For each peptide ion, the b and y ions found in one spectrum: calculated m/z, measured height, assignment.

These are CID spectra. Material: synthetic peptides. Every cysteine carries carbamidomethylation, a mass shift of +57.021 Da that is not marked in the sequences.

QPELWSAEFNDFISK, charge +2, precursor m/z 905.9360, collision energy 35
  [347.229] 3.5 y3
  [355.161] 1.1 b3
  [468.245] 1.7 b4
  [494.297] 5.7 y4
  [500.243] 0.9 y8++
  [609.324] 14.9 y5
  [654.325] 5.4 b5
  [672.317] 3.5 y11++
  [723.367] 12.0 y6
  [728.859] 5.3 y12++
  [741.357] 2.6 b6
  [793.380] 2.9 y13++
  [812.394] 5.0 b7
  [841.907] 2.9 y14++
  [870.436] 30.5 y7
  [941.436] 2.6 b8
  [999.478] 32.7 y8
  [1070.515] 31.6 y9
  [1088.505] 2.2 b9
  [1157.547] 100.0 y10
  [1202.548] 0.9 b10
  [1317.575] 2.1 b11
  [1343.627] 23.2 y11
  [1456.711] 2.9 y12
  [1464.643] 1.1 b12
  [1577.727] 2.1 b13
  [1585.753] 2.4 y13
  [1664.759] 0.6 b14
  [1682.806] 0.5 y14

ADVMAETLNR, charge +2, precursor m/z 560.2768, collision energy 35
  [175.119] 3.3 y1
  [187.071] 2.2 b2
  [286.140] 29.8 b3
  [289.162] 30.8 y2
  [352.190] 0.1 y6++
  [402.246] 23.3 y3
  [417.180] 29.4 b4
  [467.245] 49.1 y8++
  [488.217] 38.2 b5
  [503.294] 43.0 y4
  [524.758] 1.9 y9++
  [617.260] 25.6 b6
  [632.336] 71.6 y5
  [703.373] 100.0 y6
  [718.308] 14.2 b7
  [831.392] 21.6 b8
  [834.414] 59.8 y7
  [933.482] 7.8 y8
  [945.435] 6.3 b9
  [1048.509] 0.3 y9

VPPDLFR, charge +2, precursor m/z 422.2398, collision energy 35
  [175.119] 0.6 y1
  [197.128] 19.9 b2
  [294.181] 0.4 b3
  [322.187] 0.6 y2
  [324.179] 10.9 y5++
  [372.706] 100.0 y6++
  [409.208] 0.7 b4
  [435.271] 2.1 y3
  [522.292] 0.4 b5
  [550.298] 1.1 y4
  [647.351] 89.5 y5
  [669.361] 0.4 b6
  [744.404] 2.2 y6

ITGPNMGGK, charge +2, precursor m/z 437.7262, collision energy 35
  [147.113] 1.2 y1
  [204.134] 0.3 y2
  [215.139] 30.9 b2
  [253.623] 0.2 y5++
  [261.156] 1.8 y3
  [272.160] 0.6 b3
  [302.150] 1.2 y6++
  [330.660] 7.1 y7++
  [369.213] 0.5 b4
  [381.184] 12.3 y8++
  [392.196] 1.6 y4
  [483.256] 0.6 b5
  [506.239] 1.5 y5
  [603.292] 6.8 y6
  [614.297] 1.6 b6
  [660.313] 100.0 y7
  [671.318] 0.6 b7
  [728.340] 0.9 b8
  [761.361] 18.3 y8

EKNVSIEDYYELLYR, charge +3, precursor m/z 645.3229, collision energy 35
  [186.598] 0.4 b3++
  [226.137] 0.5 y3++
  [236.132] 0.1 b4++
  [258.145] 1.8 b2
  [279.648] 2.0 b5++
  [282.679] 3.4 y4++
  [336.190] 0.7 b6++
  [338.182] 100.0 y2
  [372.188] 1.2 b3
  [400.711] 2.6 b7++
  [428.732] 13.7 y6++
  [451.266] 76.7 y3
  [458.225] 3.1 b8++
  [471.256] 4.7 b4
  [510.263] 7.0 y7++
  [539.756] 5.3 b9++
  [558.288] 4.8 b5
  [564.350] 70.9 y4
  [567.777] 5.7 y8++
  [621.288] 10.3 b10++
  [632.298] 16.1 y9++
  [671.372] 13.2 b6
  [685.809] 31.0 b11++
  [688.840] 7.0 y10++
  [693.393] 89.0 y5
  [732.356] 8.4 y11++
  [742.351] 33.8 b12++
  [781.891] 5.0 y12++
  [798.893] 51.6 b13++
  [800.415] 24.6 b7
  [838.912] 3.8 y13++
  [856.456] 54.4 y6
  [915.442] 9.8 b8
  [1019.520] 7.0 y7
  [1078.505] 10.4 b9
  [1134.547] 8.1 y8
  [1241.568] 3.9 b10
  [1263.589] 3.0 y9
  [1370.611] 1.7 b11
  [1376.673] 0.1 y10
  [1463.705] 0.1 y11
  [1483.695] 0.6 b12
  [1562.774] 0.1 y12
  [1596.779] 0.1 b13

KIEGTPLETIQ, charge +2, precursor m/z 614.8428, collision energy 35
  [242.186] 5.2 b2
  [260.160] 6.8 y2
  [265.153] 0.2 b5++
  [361.208] 8.3 y3
  [370.221] 0.8 b7++
  [371.229] 8.2 b3
  [428.250] 3.0 b4
  [485.266] 19.0 b9++
  [490.251] 7.4 y4
  [529.298] 75.8 b5
  [541.808] 21.2 b10++
  [603.335] 1.4 y5
  [626.351] 0.8 b6
  [700.388] 75.1 y6
  [739.435] 12.9 b7
  [801.435] 2.0 y7
  [858.457] 7.3 y8
  [868.477] 27.3 b8
  [969.525] 31.0 b9
  [987.499] 5.4 y9
  [1082.609] 100.0 b10
  [1100.583] 0.7 y10

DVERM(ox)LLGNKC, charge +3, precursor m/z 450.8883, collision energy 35
  [154.075] 0.1 y2++
  [179.048] 1.7 y1
  [211.097] 0.3 y3++
  [215.103] 7.3 b2
  [250.627] 0.2 b4++
  [307.143] 0.8 y2
  [344.145] 1.0 b3
  [352.692] 1.3 y6++
  [421.186] 3.8 y3
  [426.209] 1.3 y7++
  [478.208] 88.6 y4
  [500.246] 1.3 b4
  [504.260] 6.1 y8++
  [522.761] 0.7 b9++
  [568.781] 100.0 y9++
  [586.808] 2.0 b10++
  [591.292] 21.3 y5
  [618.315] 1.1 y10++
  [647.282] 5.9 b5
  [704.376] 2.1 y6
  [760.366] 19.9 b6
  [851.411] 0.1 y7
  [873.450] 0.6 b7
  [930.471] 0.1 b8
  [1044.514] 0.1 b9

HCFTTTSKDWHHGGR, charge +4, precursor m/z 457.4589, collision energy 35
  [175.119] 4.3 y1
  [188.431] 0.1 y5+++
  [213.614] 28.0 y4++
  [223.086] 0.6 b3++
  [232.140] 1.3 y2
  [250.458] 1.2 y6+++
  [273.610] 1.9 b4++
  [282.143] 4.2 y5++
  [288.800] 21.2 y7+++
  [289.162] 21.2 y3
  [298.097] 9.8 b2
  [321.817] 0.6 b8+++
  [324.134] 11.1 b5++
  [331.499] 3.8 y8+++
  [360.509] 4.3 y9+++
  [374.658] 1.3 b6++
  [375.183] 60.6 y6++
  [394.192] 8.7 y10+++
  [418.174] 2.0 b7++
  [422.185] 5.7 b10+++
  [426.221] 26.8 y4
  [427.874] 5.0 y11+++
  [432.697] 9.3 y7++
  [445.165] 19.1 b3
  [461.557] 0.9 y12+++
  [482.221] 1.5 b8++
  [496.744] 7.3 y8++
  [510.580] 10.9 y13+++
  [513.558] 13.5 b12+++
  [532.565] 2.2 b13+++
  [539.735] 100.0 b9++
  [540.260] 100.0 y9++
  [546.213] 6.0 b4
  [551.572] 2.6 b14+++
  [563.280] 3.4 y5
  [563.923] 41.7 y14+++
  [590.784] 24.5 y10++
  [632.774] 3.5 b10++
  [641.308] 9.7 y11++
  [647.261] 3.1 b5
  [691.832] 8.2 y12++
  [701.304] 35.6 b11++
  [748.308] 0.9 b6
  [749.359] 3.3 y6
  [765.366] 0.2 y13++
  [798.344] 0.2 b13++
  [835.340] 2.3 b7
  [864.386] 1.2 y7
  [1079.513] 0.2 y9
  [1264.542] 0.2 b10

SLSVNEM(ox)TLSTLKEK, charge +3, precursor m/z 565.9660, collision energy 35
  [201.123] 5.0 b2
  [259.171] 0.1 y4++
  [276.155] 0.3 y2
  [288.155] 0.8 b3
  [309.695] 0.2 y5++
  [353.211] 0.3 y6++
  [387.224] 0.2 b4
  [404.250] 0.1 y3
  [460.277] 0.3 y8++
  [517.334] 0.1 y4
  [598.316] 0.8 y10++
  [618.382] 0.2 y5
  [630.309] 0.2 b6
  [655.337] 6.5 y11++
  [704.871] 7.2 y12++
  [705.414] 7.2 y6
  [710.871] 0.2 b13++
  [748.387] 100.0 y13++
  [775.393] 0.3 b14++
  [777.345] 0.1 b7
  [818.498] 0.4 y7
  [878.392] 0.1 b8
  [919.546] 0.2 y8
  [991.477] 0.1 b9
  [1195.624] 0.1 y10

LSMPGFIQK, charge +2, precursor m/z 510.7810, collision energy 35
  [147.113] 0.3 y1
  [201.123] 7.4 b2
  [268.166] 0.1 y4++
  [275.171] 1.2 y2
  [332.164] 3.8 b3
  [345.203] 6.9 y6++
  [388.255] 2.3 y3
  [410.723] 59.9 y7++
  [429.217] 0.8 b4
  [454.239] 1.2 y8++
  [486.238] 0.6 b5
  [535.324] 0.9 y4
  [592.345] 3.5 y5
  [633.307] 1.2 b6
  [689.398] 100.0 y6
  [746.391] 1.1 b7
  [820.439] 19.9 y7
  [874.449] 2.9 b8
  [907.471] 4.6 y8

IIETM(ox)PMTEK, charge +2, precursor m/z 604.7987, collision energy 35
  [227.175] 16.0 b2
  [276.155] 7.2 y2
  [356.218] 7.9 b3
  [376.669] 3.6 y6++
  [377.203] 12.7 y3
  [427.193] 4.3 y7++
  [457.266] 9.1 b4
  [491.715] 30.5 y8++
  [508.244] 4.8 y4
  [548.257] 16.9 y9++
  [701.354] 1.7 b6
  [752.332] 15.4 y6
  [832.394] 9.4 b7
  [853.379] 34.9 y7
  [933.442] 5.1 b8
  [982.422] 100.0 y8
  [1062.485] 2.2 b9
  [1095.506] 3.0 y9

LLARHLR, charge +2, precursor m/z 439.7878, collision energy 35
  [175.119] 85.4 y1
  [227.175] 28.9 b2
  [288.203] 12.5 y2
  [291.185] 5.8 y4++
  [298.213] 6.8 b3
  [326.704] 21.4 y5++
  [352.732] 14.9 b6++
  [383.246] 19.9 y6++
  [425.262] 92.2 y3
  [454.314] 25.4 b4
  [591.373] 27.0 b5
  [652.400] 13.5 y5
  [704.457] 100.0 b6
  [765.484] 1.0 y6